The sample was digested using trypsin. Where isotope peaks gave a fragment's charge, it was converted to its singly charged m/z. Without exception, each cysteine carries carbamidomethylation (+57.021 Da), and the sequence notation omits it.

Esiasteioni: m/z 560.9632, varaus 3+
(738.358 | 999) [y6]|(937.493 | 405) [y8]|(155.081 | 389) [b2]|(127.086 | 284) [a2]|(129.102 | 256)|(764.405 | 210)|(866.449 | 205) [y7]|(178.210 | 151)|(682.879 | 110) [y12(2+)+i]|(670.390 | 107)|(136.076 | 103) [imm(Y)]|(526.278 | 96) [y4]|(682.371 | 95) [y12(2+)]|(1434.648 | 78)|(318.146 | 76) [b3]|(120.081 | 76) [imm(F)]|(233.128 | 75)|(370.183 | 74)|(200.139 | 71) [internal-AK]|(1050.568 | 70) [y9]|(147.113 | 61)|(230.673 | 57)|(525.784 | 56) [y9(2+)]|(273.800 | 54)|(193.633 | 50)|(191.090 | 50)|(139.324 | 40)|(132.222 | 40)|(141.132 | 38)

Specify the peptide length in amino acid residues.
Residue count: 15.

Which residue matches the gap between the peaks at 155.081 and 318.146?
Between the peaks lies a gap of 163.065, matching tyrosine (Y), for which the residue mass is 163.063.

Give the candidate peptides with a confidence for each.
  GPYAELIAKPDGFFR 99%

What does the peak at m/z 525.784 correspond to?
The ion y9(2+) accounts for m/z 525.784: the last 9 residues (IAKPDGFFR), charge 2+.

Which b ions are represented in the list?
b2 and b3.